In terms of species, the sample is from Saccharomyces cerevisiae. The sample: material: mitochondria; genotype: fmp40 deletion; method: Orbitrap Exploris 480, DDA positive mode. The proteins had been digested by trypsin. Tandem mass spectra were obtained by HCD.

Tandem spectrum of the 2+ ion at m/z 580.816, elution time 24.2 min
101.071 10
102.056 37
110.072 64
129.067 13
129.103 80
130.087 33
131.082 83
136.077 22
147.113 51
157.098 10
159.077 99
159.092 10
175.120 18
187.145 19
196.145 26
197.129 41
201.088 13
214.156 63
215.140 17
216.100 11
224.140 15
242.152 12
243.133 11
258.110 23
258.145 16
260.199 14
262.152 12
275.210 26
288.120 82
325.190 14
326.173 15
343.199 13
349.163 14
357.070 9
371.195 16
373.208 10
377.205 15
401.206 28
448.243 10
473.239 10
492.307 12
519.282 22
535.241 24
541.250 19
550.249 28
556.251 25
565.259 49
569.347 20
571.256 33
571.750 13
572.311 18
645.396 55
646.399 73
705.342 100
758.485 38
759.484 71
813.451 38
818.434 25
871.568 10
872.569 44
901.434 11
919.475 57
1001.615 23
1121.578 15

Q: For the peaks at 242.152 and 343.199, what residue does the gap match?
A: The spacing of 101.047 matches threonine (T), whose residue mass is 101.048.

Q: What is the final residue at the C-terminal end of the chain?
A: Lysine, i.e. K.

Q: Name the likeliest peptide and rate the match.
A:
1. QITIGEAATEK | very high

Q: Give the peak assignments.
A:
705.342,y7
129.103,y1-H2O
214.156,a2
919.475,y9
147.113,y1
102.056,E immonium
130.087,y1-NH3
401.206,y8-NH3²⁺
818.434,y8
258.110,int. GEA
519.282,y5
371.195,int. IGEA
258.145,y2-H2O
224.140,b2-H2O
326.173,b3-NH3
377.205,y3
325.190,b3-H2O
343.199,b3
242.152,b2
101.071,a1
448.243,y4

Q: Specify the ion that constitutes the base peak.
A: m/z 705.342 is identified as y7, representing the last 7 residues (GEAATEK), charge 1+.

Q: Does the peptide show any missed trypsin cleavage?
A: None were missed.